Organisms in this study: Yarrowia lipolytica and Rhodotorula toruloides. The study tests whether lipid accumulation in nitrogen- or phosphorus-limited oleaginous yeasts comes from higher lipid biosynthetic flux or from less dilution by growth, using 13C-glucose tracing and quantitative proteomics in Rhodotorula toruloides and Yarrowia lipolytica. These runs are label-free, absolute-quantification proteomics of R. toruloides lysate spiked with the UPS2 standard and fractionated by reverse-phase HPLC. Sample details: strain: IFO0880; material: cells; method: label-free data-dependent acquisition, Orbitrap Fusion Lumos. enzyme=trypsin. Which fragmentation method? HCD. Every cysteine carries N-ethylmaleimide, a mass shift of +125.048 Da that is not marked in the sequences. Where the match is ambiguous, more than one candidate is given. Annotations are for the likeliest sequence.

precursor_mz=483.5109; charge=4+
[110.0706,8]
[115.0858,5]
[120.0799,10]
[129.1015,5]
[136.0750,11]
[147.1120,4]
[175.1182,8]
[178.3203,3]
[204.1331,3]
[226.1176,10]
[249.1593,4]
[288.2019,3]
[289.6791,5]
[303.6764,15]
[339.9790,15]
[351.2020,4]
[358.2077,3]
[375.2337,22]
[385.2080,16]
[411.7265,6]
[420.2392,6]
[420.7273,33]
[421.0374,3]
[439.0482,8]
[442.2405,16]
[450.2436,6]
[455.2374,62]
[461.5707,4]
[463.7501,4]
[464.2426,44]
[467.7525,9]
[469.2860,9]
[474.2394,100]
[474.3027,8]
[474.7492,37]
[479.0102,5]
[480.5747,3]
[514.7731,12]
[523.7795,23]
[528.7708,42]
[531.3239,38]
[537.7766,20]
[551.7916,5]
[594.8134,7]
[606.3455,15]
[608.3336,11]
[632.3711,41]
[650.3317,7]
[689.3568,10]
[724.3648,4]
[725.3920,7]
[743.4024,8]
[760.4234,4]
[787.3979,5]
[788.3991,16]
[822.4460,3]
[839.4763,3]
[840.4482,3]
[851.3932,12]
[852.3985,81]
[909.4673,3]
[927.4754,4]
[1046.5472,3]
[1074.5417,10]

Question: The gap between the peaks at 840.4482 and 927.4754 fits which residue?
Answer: Here the gap is 87.0272, a match for serine (S) with its residue mass of 87.0320.

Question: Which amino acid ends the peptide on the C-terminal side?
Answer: Arginine (R).

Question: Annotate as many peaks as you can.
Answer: 175.1182 = y1 +R; 288.2019 = y2 +L; 375.2337 = y3 +S; 474.3027 = y4 +V; 531.3239 = y5 +G; 632.3711 = y6 +T; 760.4234 = y7 +Q; 469.2860 = b4; 606.3455 = b5 +H; 303.6764 = b5(2+); 385.2080 = b6(2+) +Y; 840.4482 = b7 +A; 420.7273 = b7(2+); 927.4754 = b8 +S; 464.2426 = b8(2+); 1074.5417 = b9 +F; 537.7766 = b9(2+); 650.3317 = b11(2+) +PQ; 358.2077 = y3-NH3; 743.4024 = y7-NH3; 839.4763 = y8-H2O; 420.2392 = y8-H2O(2+); 909.4673 = b8-H2O; 455.2374 = b8-H2O(2+); 528.7708 = b9-H2O(2+); 1046.5472 = a9; 479.0102 = prec-H2O(4+); 226.1176 = int. PQ; 450.2436 = int. QIAH; 110.0706 = imm. H; 120.0799 = imm. F; 136.0750 = imm. Y

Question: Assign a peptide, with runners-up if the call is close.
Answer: RQIAHYASFPQTGVSLR
Probability correct: 99%
Lower-ranked matches: none in contention

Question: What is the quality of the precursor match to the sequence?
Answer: The calculated m/z comes out at 483.5116, for an error of -1.5 ppm.

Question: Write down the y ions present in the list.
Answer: y1, y2, y3, y4, y5, y6 and y7.